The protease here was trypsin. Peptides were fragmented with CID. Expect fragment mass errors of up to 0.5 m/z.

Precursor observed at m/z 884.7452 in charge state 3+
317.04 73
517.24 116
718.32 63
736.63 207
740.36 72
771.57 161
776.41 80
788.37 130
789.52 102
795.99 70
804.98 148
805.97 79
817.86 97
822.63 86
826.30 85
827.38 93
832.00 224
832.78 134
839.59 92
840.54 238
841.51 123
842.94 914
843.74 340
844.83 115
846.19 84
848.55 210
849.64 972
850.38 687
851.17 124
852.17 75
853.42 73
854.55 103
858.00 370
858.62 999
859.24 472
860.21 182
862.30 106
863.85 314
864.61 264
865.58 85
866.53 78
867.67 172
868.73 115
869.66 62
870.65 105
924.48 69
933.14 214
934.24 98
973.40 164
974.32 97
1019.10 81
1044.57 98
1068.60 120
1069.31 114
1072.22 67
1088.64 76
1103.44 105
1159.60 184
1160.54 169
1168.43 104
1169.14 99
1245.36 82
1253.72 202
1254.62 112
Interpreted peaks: no ion series assigned
Call: none found
Neutral mass: 2651.214 Da